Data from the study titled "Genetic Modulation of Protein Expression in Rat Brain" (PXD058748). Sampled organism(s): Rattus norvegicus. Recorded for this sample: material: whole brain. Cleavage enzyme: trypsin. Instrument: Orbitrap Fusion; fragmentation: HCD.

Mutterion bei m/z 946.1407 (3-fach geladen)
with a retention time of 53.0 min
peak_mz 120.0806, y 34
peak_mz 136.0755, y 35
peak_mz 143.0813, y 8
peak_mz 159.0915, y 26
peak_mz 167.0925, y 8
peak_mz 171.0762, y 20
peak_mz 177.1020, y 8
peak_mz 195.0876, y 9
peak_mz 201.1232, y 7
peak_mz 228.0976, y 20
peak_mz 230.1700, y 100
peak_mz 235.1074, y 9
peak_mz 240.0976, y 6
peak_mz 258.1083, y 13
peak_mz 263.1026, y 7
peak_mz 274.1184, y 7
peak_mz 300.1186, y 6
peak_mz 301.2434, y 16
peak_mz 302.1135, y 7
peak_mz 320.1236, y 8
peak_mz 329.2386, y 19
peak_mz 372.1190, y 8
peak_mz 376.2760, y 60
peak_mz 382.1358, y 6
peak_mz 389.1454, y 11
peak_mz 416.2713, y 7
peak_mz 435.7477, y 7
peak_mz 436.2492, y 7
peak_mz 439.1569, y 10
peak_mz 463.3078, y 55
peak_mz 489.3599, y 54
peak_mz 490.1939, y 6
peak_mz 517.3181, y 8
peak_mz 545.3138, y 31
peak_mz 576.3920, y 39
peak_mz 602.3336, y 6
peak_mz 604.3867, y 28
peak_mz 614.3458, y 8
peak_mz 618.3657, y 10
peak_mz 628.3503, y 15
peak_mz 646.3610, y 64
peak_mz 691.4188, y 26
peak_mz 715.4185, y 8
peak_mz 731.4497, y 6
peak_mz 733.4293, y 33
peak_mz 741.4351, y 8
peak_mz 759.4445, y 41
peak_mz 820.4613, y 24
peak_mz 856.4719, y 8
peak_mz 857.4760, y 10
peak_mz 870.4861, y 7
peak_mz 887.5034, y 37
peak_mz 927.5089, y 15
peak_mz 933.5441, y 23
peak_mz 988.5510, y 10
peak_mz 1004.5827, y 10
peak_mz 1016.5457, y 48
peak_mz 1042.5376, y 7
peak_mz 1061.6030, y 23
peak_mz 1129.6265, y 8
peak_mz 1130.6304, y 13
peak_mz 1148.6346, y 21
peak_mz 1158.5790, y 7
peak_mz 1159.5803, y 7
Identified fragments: 376.2760 y_1+, 489.3599 y_2+, 604.3867 y_3+, 733.4293 y_4+, 870.4861 y_5+, 435.7477 y_5++, 927.5089 y_6+, 1042.5376 y_7+, 329.2386 b_1+, 416.2713 b_2+, 545.3138 b_3+, 646.3610 b_4+, 759.4445 b_5+, 887.5034 b_6+, 1016.5457 b_7+, 1129.6265 b_8+, 715.4185 y_4-H2O+, 628.3503 b_4-H2O+, 741.4351 b_5-H2O+, 301.2434 a_1+, 517.3181 a_3+, 618.3657 a_4+, 731.4497 a_5+, 988.5510 a_7+, 167.0925 int(GH-CO), 195.0876 int(GH), 240.0976 int(QE-H2O), 258.1083 int(QE), 274.1184 int(DW-CO), 302.1135 int(DW), 382.1358 int(HED), 389.1454 int(SDW), 439.1569 int(DGHE), 136.0755 Imm-Y, 159.0915 Imm-W, 230.1700 intact tag, 436.2492 y_5++ isotope
Best match: [TMT6plex]-VSETLQEIYNSDWDGHEDLK[TMT6plex], 99%
Mods: a TMT 6/10/11-plex tag on the N-terminus and a TMT 6/10/11-plex tag on K20 | Elemental formula: C119[13C]8H192N28[15N]2O43 | Monoisotopic mass: 2835.3969 Da | Backbone bonds with an ion: 15 of 19 | Precursor neutral mass: 2835.400 Da